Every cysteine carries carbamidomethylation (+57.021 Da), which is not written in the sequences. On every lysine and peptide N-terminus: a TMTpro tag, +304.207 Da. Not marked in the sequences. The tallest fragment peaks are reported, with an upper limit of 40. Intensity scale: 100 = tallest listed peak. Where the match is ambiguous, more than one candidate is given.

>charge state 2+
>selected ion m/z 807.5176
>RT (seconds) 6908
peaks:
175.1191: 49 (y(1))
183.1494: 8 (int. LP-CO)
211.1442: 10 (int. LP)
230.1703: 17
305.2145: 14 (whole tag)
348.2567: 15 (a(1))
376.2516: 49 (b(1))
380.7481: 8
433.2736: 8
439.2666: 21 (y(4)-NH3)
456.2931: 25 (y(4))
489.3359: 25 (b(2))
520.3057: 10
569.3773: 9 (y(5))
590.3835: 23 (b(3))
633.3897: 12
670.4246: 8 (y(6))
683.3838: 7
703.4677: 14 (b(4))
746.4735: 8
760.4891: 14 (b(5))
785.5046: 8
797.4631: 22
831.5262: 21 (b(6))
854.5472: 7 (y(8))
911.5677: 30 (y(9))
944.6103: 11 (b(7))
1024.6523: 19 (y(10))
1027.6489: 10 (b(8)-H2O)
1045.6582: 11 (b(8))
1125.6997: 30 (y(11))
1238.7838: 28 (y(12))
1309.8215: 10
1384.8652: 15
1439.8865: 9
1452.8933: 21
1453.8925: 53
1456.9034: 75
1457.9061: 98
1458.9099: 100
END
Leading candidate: ALTLGALTLPLAR
Estimated confidence: 99%
Theoretical neutral mass: 1613.0201 Da | Precursor error: +0.4 ppm | Matched intensity: 48% | Bond coverage: 10 of 12 | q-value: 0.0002 | Protein match: Extended synaptotagmin-1 (ESYT1, Q9BSJ8) | Neutral mass: 1613.021 Da

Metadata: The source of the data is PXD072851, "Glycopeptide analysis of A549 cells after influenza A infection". Sample details: organism: Homo sapiens; influenza A virus; strain: A549; material: cells; fraction: F13. The proteins were cleaved with trypsin. Fragmentation | HCD.